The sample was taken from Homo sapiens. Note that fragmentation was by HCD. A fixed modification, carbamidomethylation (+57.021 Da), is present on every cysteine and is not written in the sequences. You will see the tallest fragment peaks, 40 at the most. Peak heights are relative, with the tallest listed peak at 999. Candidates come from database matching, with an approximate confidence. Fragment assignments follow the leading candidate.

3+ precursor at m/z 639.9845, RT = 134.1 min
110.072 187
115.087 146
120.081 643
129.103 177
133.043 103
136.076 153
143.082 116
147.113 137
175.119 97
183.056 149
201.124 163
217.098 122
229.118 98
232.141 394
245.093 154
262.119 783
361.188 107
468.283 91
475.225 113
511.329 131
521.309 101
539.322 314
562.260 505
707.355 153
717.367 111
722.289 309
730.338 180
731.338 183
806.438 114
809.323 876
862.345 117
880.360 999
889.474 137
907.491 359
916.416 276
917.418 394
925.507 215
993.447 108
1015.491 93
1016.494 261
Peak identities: y1+ +R (175.119); y2+ +G (232.141); y4+ +QD (475.225); y5+ +S (562.260); y6+ +C (722.289); y7+ +S (809.323); y8+ +A (880.360); y9+ +I (993.447); b6+ (539.322); b10+ (925.507); y8-H2O+ (862.345); b6-H2O+ (521.309); b9-H2O+ (806.438); b10-H2O+ (907.491); a6+ (511.329); SI internal (201.124); PSIGL internal (468.283); immonium C(cam) (133.043)
Best candidate: APSIGLPTSTIASCSQDGR, 0.99
Monoisotopic mass: 1916.9262 Da; Explained intensity: 52%; Source protein: Protein SEC13 homolog (SEC13, P55735); Location: 221-239; Taxon: Homo sapiens